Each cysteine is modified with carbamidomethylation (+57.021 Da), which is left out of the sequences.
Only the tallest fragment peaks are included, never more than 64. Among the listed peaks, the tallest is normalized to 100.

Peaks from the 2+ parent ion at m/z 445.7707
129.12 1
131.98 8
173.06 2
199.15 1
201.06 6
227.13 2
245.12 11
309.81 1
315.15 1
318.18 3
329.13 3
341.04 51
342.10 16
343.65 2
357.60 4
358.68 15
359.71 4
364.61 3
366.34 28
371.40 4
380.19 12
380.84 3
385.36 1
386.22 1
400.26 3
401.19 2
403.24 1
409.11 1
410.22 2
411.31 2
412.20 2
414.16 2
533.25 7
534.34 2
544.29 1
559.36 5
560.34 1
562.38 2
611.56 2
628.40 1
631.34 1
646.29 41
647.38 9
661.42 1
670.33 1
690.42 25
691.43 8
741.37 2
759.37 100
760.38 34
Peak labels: {"131.98": "y1 +L", "245.12": "y2 +L", "690.42": "y6", "410.22": "y7++ +E", "201.06": "b2 +AE", "329.13": "b3 +K", "533.25": "b5 +GF", "646.29": "b6 +L", "759.37": "b7 +L", "380.19": "b7++", "227.13": "y2-H2O", "534.34": "b5 iso1", "647.38": "b6 iso1", "691.43": "y6 iso1", "760.38": "b7 iso1"}
Call: AEKGFLLL - confident
Modified residues: none
Calculated monoisotopic mass: 889.5273 Da
Share of listed intensity explained: 61%
Bond coverage: 6 of 7
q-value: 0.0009
Organism: Homo sapiens
Measured neutral mass: 889.527 Da
Peptide ends: one end was not made by the enzyme
Residues whose order the peaks leave open: G4-F5

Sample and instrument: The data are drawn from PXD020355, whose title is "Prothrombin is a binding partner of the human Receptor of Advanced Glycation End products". Biological source: Homo sapiens. Enzyme used for proteolysis: trypsin. For these measurements the instrument was LTQ Orbitrap and fragmentation was done by CID. Fragments were measured at unit resolution, so match them within 0.5 m/z.